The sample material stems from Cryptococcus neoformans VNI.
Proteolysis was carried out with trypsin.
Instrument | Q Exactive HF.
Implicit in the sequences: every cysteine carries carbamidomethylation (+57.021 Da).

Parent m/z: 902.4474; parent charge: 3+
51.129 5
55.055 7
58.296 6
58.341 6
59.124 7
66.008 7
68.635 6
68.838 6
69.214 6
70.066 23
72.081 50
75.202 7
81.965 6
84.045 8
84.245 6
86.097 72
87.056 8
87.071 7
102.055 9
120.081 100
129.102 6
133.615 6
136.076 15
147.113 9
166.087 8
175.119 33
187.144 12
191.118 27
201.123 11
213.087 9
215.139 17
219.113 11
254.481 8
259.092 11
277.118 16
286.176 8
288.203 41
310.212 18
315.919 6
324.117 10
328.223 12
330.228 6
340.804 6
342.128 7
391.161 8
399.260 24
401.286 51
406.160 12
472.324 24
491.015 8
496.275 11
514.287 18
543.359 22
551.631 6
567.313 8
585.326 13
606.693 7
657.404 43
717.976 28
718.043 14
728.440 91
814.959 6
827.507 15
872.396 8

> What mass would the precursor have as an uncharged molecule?
First m/z − 1.00728, then × 3: 2704.320 Da.

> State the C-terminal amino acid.
Arginine (R)

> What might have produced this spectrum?
* LTLADAGDDISDANFEETVANAAILR, probability 0.99

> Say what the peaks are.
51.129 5 ?
55.055 7 ?
58.296 6 ?
58.341 6 ?
59.124 7 ?
66.008 7 ?
68.635 6 ?
68.838 6 ?
69.214 6 ?
70.066 23 ?
72.081 50 immonium V
75.202 7 ?
81.965 6 ?
84.045 8 immonium E-H2O
84.245 6 ?
86.097 72 immonium L/I
87.056 8 immonium N
87.071 7 ?
102.055 9 immonium E
120.081 100 immonium F
129.102 6 ?
133.615 6 ?
136.076 15 ?
147.113 9 ?
166.087 8 ?
175.119 33 y1
187.144 12 a2
191.118 27 ?
201.123 11 int. IS
213.087 9 ?
215.139 17 b2
219.113 11 ?
254.481 8 ?
259.092 11 int. EE
277.118 16 int. FE
286.176 8 int. TLA
288.203 41 y2
310.212 18 b3-H2O
315.919 6 ?
324.117 10 ?
328.223 12 b3
330.228 6 ?
340.804 6 ?
342.128 7 ?
391.161 8 int. NFE
399.260 24 b4
401.286 51 y3
406.160 12 int. FEE
472.324 24 y4
491.015 8 ?
496.275 11 b5-H2O
514.287 18 b5
543.359 22 y5
551.631 6 ?
567.313 8 b6-H2O
585.326 13 b6
606.693 7 ?
657.404 43 y6
717.976 28 ?
718.043 14 ?
728.440 91 y7
814.959 6 ?
827.507 15 y8
872.396 8 b9

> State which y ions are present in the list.
y1, y2, y3, y4, y5, y6, y7 and y8.

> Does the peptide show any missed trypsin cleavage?
There are none.

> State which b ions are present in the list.
b2, b3, b4, b5, b6 and b9.

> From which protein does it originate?
leucine--tRNA ligase (CNAG_06123, J9VVR3), residues 775 to 800.